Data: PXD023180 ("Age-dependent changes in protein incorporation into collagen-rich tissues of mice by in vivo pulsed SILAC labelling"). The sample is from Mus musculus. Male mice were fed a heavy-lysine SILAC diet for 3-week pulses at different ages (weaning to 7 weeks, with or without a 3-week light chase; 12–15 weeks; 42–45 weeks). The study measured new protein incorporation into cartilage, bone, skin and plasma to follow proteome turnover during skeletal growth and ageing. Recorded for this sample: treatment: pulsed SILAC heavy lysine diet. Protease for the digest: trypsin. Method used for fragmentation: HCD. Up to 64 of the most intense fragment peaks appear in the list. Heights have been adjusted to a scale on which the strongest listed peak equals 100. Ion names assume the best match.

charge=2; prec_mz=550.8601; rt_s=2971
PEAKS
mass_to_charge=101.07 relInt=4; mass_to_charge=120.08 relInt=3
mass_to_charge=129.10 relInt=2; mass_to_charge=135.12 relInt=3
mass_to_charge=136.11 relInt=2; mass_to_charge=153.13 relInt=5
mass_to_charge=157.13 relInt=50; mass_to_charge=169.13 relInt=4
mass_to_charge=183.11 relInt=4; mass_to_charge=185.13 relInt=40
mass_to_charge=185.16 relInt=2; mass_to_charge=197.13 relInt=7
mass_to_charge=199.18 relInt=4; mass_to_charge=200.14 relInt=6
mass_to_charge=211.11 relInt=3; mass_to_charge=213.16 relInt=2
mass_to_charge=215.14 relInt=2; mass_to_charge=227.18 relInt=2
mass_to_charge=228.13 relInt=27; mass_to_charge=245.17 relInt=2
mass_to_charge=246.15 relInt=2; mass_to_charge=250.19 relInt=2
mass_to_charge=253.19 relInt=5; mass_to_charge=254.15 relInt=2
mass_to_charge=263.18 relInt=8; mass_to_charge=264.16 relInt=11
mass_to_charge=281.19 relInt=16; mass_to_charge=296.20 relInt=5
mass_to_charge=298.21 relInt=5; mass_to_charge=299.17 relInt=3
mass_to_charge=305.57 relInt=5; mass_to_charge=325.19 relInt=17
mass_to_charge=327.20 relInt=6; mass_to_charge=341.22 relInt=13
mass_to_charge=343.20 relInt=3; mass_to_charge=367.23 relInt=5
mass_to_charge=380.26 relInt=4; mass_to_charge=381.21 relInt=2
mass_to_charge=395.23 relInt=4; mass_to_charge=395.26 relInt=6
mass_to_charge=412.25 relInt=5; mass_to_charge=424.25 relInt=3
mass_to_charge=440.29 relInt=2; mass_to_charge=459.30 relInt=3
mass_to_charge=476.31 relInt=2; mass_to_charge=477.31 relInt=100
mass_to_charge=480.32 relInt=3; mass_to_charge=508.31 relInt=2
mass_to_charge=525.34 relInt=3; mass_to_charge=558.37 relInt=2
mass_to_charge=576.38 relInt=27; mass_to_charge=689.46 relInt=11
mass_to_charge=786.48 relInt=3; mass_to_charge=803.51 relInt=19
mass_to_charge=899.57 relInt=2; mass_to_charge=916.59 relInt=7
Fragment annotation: 101.07 (Imm-Q) | 135.12 (y(1)-18) | 136.11 (y(1)-17) | 153.13 (y(1)) | 157.13 (a(2)) | 169.13 (VP-28 internal) | 185.13 (b(2)) | 185.16 (LV-28 internal) | 197.13 (VP internal) | 199.18 (LL-28 internal) | 200.14 (LN-28 internal) | 213.16 (LV internal) | 227.18 (LL internal) | 228.13 (LN internal) | 263.18 (y(2)-18) | 264.16 (y(2)-17) | 281.19 (y(2)) | 296.20 (VPV internal) | 298.21 (b(3)) | 325.19 (PVQ internal) | 327.20 (NLV internal) | 341.22 (LLN internal) | 380.26 (y(3)) | 395.23 (b(4)-17) | 412.25 (b(4)) | 424.25 (NLVP internal) | 440.29 (LNLV internal) | 459.30 (y(4)-18) | 477.31 (y(4)) | 508.31 (b(5)-17) | 525.34 (b(5)) | 576.38 (y(5)) | 689.46 (y(6)) | 786.48 (y(7)-17) | 803.51 (y(7)) | 899.57 (y(8)-17) | 916.59 (y(8))
Peptide call: ALLNLVPVQK(+6)
Match confidence: secure, 99%
Modifications: a heavy SILAC label on K10 | Formula: C45[13C]6H91N13O13 | Theoretical neutral mass: 1099.7061 Da | Intensity explained: 88% | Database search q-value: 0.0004 | Protein: Band 3 anion transport protein (Slc4a1, P04919) | Protein's organism: Mus musculus | Measured neutral mass: 1099.706 Da | Stretches of unproven order: A1-L2